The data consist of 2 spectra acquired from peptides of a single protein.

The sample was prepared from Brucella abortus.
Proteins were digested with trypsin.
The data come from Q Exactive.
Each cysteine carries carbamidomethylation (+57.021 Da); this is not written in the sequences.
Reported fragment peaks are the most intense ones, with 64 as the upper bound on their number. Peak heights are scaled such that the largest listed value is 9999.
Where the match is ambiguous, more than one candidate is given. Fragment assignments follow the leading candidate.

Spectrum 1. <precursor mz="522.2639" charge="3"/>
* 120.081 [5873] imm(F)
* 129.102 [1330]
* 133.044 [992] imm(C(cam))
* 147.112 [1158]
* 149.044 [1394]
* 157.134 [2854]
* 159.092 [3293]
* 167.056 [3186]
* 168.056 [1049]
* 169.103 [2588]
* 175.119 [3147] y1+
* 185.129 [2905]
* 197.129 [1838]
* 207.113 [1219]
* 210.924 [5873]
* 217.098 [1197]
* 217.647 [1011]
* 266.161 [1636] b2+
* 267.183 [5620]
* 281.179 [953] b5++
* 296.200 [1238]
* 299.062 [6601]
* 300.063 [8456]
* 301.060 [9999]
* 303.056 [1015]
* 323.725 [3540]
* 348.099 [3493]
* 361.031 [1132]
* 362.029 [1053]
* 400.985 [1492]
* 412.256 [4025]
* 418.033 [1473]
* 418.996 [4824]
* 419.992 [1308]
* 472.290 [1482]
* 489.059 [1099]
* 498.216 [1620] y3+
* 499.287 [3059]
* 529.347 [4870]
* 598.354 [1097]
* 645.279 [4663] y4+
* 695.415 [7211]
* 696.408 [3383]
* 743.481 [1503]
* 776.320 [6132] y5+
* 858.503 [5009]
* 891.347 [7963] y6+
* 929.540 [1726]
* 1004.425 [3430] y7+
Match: HKPVVIDMFCYR
Est. probability: 99%

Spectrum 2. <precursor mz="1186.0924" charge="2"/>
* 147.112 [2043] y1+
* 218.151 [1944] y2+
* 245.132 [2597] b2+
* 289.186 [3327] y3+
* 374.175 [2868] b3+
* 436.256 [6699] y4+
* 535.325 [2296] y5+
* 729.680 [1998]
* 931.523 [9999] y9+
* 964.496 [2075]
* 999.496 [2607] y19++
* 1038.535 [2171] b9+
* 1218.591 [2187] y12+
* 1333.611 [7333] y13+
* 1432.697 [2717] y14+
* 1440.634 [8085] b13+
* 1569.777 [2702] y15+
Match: MIEAPIFHVN(deam)GDDPEAVVFAAK
Est. probability: 98%

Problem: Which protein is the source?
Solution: 2-oxoglutarate dehydrogenase E1 component (sucA, Q57AX5).

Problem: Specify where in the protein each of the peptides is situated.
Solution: MIEAPIFHVNGDDPEAVVFAAK (469-490), HKPVVIDMFCYR (500-511).

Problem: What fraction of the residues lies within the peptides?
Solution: Covered residues: 34/1004 (3%).